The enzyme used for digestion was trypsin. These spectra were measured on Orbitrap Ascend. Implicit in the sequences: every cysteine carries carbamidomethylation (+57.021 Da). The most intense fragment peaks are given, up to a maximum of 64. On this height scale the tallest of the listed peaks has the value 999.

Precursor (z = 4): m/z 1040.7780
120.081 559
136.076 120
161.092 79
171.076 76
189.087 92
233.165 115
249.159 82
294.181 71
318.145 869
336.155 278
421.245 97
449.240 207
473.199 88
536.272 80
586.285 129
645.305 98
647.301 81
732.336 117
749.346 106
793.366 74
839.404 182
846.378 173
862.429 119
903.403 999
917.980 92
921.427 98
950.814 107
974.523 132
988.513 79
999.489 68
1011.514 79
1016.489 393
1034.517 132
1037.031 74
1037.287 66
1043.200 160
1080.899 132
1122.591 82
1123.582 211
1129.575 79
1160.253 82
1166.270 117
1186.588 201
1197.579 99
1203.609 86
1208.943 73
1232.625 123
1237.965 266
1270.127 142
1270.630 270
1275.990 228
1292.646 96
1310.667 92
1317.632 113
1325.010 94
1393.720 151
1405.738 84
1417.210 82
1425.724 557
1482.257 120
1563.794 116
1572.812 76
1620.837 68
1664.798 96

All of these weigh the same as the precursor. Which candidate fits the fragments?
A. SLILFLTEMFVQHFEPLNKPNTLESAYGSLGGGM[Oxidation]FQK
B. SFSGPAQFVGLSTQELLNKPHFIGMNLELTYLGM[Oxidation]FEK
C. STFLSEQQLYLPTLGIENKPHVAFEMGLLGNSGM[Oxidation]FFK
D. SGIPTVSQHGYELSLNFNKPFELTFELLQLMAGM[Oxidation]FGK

C

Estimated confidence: high
Peak assignments: 120.081 (imm. F); 136.076 (imm. Y); 161.092 (a2); 171.076 (b2-H2O); 189.087 (b2); 294.181 (y2); 318.145 (b3-H2O); 336.155 (b3); 421.245 (a4); 449.240 (b4); 473.199 (internal SEQQ); 536.272 (b5); 645.305 (y5); 647.301 (b6-H2O); 732.336 (y6); 793.366 (b7); 839.404 (y8-CH4SO); 846.378 (y7); 903.403 (y8); 921.427 (b8); 950.814 (y26^3); 988.513 (y27^3); 999.489 (y18^2); 1016.489 (y9); 1034.517 (b9); 1122.591 (y11-CH4SO); 1129.575 (y10); 1186.588 (y11); 1197.579 (b10); 1208.943 (y32^3); 1232.625 (y22-H2O^2); 1237.965 (y33^3); 1270.127 (y23^2); 1270.630 (y23^2 13C); 1292.646 (b11-H2O); 1310.667 (b11); 1317.632 (y12); 1393.720 (y26-CH4SO^2); 1417.210 (y26-NH3^2); 1425.724 (y26^2); 1482.257 (y27^2); 1563.794 (y28^2); 1572.812 (b28^2); 1620.837 (b29-NH3^2); 1664.798 (y15)